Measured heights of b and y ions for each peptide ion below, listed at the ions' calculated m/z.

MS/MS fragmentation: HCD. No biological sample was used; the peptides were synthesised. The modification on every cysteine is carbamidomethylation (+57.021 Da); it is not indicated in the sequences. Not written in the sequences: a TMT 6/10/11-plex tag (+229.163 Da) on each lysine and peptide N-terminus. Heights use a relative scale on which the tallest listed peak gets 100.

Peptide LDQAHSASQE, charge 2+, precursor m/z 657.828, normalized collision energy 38
148.060 1 y1
276.119 5 y2
343.254 5 b1
363.151 5 y3
365.162 3 y7^2
397.722 66 b5^2
441.238 75 b6^2
458.281 31 b2
476.756 20 b7^2
520.272 18 b8^2
521.220 1 y5
584.301 6 b9^2
586.340 42 b3
657.377 100 b4
794.436 18 b5
881.468 7 b6
952.505 3 b7
1039.537 2 b8

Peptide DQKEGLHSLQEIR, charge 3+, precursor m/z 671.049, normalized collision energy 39
175.119 81 y1
288.203 100 y2
345.197 46 b1
415.760 6 b3^2
417.246 6 y3
441.743 9 y7^2
473.256 10 b2
480.282 27 b4^2
508.792 32 b5^2
545.304 11 y4
565.335 46 b6^2
591.317 2 y10^2
633.864 37 b7^2
658.388 14 y5
677.380 32 b8^2
733.922 12 b9^2
745.420 38 y6
769.946 4 y11^2
797.951 14 b10^2
833.976 21 y12^2
862.473 16 b11^2
882.479 20 y7
919.015 17 b12^2
959.556 2 b4
995.563 4 y8
1016.578 4 b5
1052.585 16 y9
1129.662 3 b6
1181.627 5 y10

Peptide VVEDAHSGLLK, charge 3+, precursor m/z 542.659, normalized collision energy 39
329.239 28 b1
330.236 3 y4^2
376.276 68 y1
428.307 16 b2
440.740 28 b6^2
442.282 11 y6^2
477.800 4 y7^2
484.256 17 b7^2
489.360 54 y2
512.767 17 b8^2
557.350 11 b3
569.309 4 b9^2
602.444 13 y3
659.465 40 y4
672.377 100 b4
743.414 66 b5
746.497 54 y5
880.473 1 b6
883.556 2 y6

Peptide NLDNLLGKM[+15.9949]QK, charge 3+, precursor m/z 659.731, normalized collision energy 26
533.328 33 y5^2
572.324 67 b3
703.434 100 y8^2
912.535 67 b6

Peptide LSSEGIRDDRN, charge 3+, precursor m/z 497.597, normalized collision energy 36
133.061 14 y1
289.162 49 y2
343.254 27 b1
404.189 77 y3
423.215 44 y7^2
430.286 42 b2
486.787 11 b7^2
517.318 83 b3
519.216 37 y4
531.252 5 y9^2
544.301 79 b8^2
574.768 18 y10^2
601.814 77 b9^2
646.361 80 b4
703.382 100 b5
816.466 10 b6
974.465 7 y8

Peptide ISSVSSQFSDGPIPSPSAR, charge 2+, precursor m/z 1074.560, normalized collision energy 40
175.119 15 y1
246.156 3 y2
343.254 20 b1
430.241 7 y4
430.286 13 b2
517.318 22 b3
614.326 19 y6
616.387 12 b4
703.419 9 b5
790.451 5 b6
824.462 4 y8
881.484 100 y9
918.509 10 b7
996.511 2 y10
1083.543 4 y11
1152.610 2 b9
1230.611 3 y12
1267.637 9 b10
1324.658 6 b11
1358.670 2 y13
1445.702 3 y14
1532.734 5 y15
1631.802 1 y16
1718.880 2 b15
1805.866 5 y18

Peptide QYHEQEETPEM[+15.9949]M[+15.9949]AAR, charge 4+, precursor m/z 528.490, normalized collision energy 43
175.119 100 y1
246.156 46 y2
317.193 65 y3
329.679 47 b3^2
394.200 58 b4^2
419.183 11 y7^2
458.230 40 b5^2
464.229 28 y4
521.292 79 b2
522.751 56 b6^2
587.272 43 b7^2
611.264 23 y5
637.796 40 b8^2
787.394 15 b4

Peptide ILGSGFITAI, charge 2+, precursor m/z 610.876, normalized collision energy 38
132.102 10 y1
203.139 15 y2
304.187 3 y3
343.254 11 b1
456.338 9 b2
513.360 5 b3
600.392 9 b4
657.413 71 b5
804.482 100 b6
917.566 15 b7
1018.613 4 b8

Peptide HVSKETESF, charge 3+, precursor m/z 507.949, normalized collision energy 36
166.086 100 y1
253.118 42 y2
277.168 22 b3^2
367.229 82 b1
455.797 44 b4^2
466.298 36 b2
520.319 77 b5^2
553.330 11 b3
570.843 53 b6^2
635.364 92 b7^2
678.880 23 b8^2
969.509 6 y6

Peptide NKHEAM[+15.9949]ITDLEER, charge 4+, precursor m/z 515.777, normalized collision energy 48
175.119 41 y1
280.181 19 b3^3
304.162 33 y2
323.196 40 b4^3
344.213 8 b1
346.875 22 b5^3
351.239 74 b2^2
395.887 2 b6^3
419.769 100 b3^2
433.204 9 y3
484.290 56 b4^2
519.808 28 b5^2
546.288 25 y4
593.326 2 b6^2
661.315 12 y5
701.471 1 b2
762.363 8 y6
875.447 2 y7

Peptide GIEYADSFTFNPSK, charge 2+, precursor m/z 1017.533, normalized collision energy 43
287.192 72 b1
376.276 46 y1
400.276 47 b2
463.308 16 y2
529.318 100 b3
560.361 93 y3
674.403 20 y4
692.382 40 b4
763.419 19 b5
821.472 7 y5
878.446 64 b6
922.520 6 y6
965.478 23 b7
1069.588 2 y7
1112.546 9 b8
1156.620 3 y8
1213.594 7 b9
1342.684 3 y10
1360.662 2 b10
1474.705 3 b11

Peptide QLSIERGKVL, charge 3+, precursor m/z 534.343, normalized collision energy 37
132.102 8 y1
231.170 16 y2
358.229 60 b1
401.279 64 y5^2
465.800 8 y6^2
471.313 44 b2
478.790 24 b6^2
522.342 8 y7^2
558.345 100 b3
565.858 28 y8^2
588.428 12 y3
622.400 56 y9^2
645.450 76 y4
671.429 48 b4
800.472 48 b5
1013.594 8 b7
1130.709 4 y8
1243.794 4 y9

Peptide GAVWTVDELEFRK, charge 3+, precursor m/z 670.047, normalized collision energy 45
120.081 29 immonium F
266.692 2 y2^2
287.192 37 b1
340.226 24 y3^2
358.229 100 b2
376.276 88 y1
457.297 93 b3
461.290 10 y5^2
525.811 18 y6^2
643.377 44 b4
679.445 14 y3
744.424 35 b5
776.422 5 y10^2
825.956 5 y11^2
843.493 6 b6
921.572 6 y5
958.520 28 b7
1050.615 15 y6
1087.562 11 b8
1165.641 12 y7
1200.646 3 b9
1264.710 8 y8
1365.758 10 y9
1551.837 4 y10